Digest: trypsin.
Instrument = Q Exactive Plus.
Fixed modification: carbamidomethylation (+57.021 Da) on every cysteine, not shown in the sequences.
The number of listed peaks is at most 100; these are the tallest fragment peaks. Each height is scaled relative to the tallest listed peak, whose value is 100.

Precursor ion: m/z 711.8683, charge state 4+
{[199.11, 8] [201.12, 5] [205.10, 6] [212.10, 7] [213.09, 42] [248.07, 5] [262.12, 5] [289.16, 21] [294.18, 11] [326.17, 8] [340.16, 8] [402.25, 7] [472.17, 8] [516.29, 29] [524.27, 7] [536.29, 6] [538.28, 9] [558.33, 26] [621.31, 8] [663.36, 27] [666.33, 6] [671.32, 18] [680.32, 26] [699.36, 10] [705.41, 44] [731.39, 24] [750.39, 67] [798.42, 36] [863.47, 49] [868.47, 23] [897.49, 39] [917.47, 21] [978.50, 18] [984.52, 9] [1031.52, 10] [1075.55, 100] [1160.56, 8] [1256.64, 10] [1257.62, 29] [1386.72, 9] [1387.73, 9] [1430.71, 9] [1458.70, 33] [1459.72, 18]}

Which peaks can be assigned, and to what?
289.16 y3 +GGR; 402.25 y4 +L; 516.29 y5 +N; 663.36 y6 +F; 750.39 y7 +S; 863.47 y8 +I; 978.50 y9 +D; 1075.55 y10 +P; 538.28 y10++; 1386.72 y13 +PTL; 536.29 b4; 699.36 b5 +Y; 798.42 b6 +V; 897.49 b7 +V; 984.52 b8 +S; 680.32 b11++ +CSQ; 1458.70 b12 +V; 671.32 b11-H2O++; 199.11 int. PT; 201.12 int. IS; 213.09 int. PD; 248.07 int. SC; 262.12 int. FN; 326.17 int. LPD; 524.27 int. PTLPD; 1387.73 y13 isotope

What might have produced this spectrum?
1. RLHEYVVSCSQVPTLPDISFNLGGR (99%)

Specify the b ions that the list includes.
b4, b5, b6, b7, b8, b11 and b12.